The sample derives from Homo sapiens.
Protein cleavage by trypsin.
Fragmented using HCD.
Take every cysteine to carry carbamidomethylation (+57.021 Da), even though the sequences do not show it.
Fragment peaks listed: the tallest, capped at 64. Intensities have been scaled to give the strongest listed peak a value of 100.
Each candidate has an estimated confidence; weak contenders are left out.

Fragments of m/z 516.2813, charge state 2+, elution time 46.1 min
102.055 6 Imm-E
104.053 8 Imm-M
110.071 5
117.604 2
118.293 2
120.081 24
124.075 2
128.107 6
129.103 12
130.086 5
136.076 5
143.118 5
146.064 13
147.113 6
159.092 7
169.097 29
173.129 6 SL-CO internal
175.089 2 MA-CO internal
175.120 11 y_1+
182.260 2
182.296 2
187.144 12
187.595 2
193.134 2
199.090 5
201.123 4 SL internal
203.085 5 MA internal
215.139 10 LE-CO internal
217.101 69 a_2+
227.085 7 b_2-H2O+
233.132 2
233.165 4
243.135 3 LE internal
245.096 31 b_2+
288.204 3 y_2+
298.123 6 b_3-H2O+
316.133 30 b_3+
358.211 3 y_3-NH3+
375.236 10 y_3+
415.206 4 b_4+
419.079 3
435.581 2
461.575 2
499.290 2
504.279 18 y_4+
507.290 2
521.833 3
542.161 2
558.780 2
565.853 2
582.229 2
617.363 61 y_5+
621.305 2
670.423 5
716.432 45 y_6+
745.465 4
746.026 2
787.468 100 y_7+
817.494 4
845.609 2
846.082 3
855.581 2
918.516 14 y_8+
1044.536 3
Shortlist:
#1 [Acetyl]-AMAVLESLR: high, 99%
Mods: acetylation on the N-terminus | Chemical formula: C44H78N12O14S | Mass error: -0.1 ppm | Taxon: Homo sapiens | Neutral mass: 1030.548 Da | Residues whose order the peaks leave open: none